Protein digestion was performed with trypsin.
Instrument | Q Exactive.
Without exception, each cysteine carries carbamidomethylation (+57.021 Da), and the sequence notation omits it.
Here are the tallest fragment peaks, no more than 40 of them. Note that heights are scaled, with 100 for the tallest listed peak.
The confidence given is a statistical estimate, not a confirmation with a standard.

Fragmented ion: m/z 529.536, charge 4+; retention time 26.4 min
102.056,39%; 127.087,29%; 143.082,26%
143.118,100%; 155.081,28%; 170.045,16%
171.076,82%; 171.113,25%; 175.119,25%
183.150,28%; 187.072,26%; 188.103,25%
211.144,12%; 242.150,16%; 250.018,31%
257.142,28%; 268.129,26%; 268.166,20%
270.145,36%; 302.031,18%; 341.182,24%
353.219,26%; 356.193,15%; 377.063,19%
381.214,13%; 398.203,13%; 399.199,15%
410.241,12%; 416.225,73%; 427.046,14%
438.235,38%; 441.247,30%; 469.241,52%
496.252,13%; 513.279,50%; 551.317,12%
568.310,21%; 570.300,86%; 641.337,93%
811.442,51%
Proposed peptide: GIPGVSGSVGEPGPIGISGPPGAR
Conf.: 90%
Formula: C92H151N27O30
Calculated monoisotopic mass: 2114.1120 Da
Explained intensity: 28%
Backbone bonds with an ion: 5 of 23
Observed mass: 2114.115 Da
Peak identities:
imm E	102.06
a2	143.12
b2	171.11
y1	175.12
b3	268.17
int(PGVS)	341.18
int(PGVSG)	398.20
b7	568.31
y7	641.34